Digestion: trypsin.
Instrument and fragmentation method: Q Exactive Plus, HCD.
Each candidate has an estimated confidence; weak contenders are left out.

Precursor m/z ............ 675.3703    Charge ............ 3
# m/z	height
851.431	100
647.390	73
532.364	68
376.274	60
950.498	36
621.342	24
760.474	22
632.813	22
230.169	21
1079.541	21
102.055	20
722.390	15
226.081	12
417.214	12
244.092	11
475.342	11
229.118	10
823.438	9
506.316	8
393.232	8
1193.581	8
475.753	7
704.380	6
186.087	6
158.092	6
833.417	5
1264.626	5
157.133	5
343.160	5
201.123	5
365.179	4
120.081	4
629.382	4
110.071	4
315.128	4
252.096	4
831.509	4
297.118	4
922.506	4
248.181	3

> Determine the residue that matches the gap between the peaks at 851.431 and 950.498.
gap=99.067; residue=valine (V); residue mass=99.068

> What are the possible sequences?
{"[TMT6plex]-YIDTEVENAIN[Deamidated]GVK[TMT6plex]": 0.99}

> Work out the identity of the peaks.
376.274	y_1
475.342	y_2
532.364	y_3
647.390	y_4
760.474	y_5
831.509	y_6
393.232	b_1
506.316	b_2
621.342	b_3
722.390	b_4
851.431	b_5
950.498	b_6
1079.541	b_7
1193.581	b_8
1264.626	b_9
629.382	y_4-H2O
704.380	b_4-H2O
833.417	b_5-H2O
823.438	a_5
922.506	a_6
158.092	int(NA-CO)
186.087	int(NA)
201.123	int(ID-CO)
226.081	int(EN-H2O)
229.118	int(ID)
244.092	int(EN)
297.118	int(ENA-H2O)
315.128	int(ENA)
343.160	int(VEN)
102.055	E immonium
230.169	cleaved tag

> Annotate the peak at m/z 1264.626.
The signal at m/z 1264.626 corresponds to b_9, namely the first 9 residues (YIDTEVENA), charge 1+.

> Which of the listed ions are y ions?
y1, y2, y3, y4, y5 and y6.

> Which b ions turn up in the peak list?
b1, b2, b3, b4, b5, b6, b7, b8 and b9.

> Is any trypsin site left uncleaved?
None.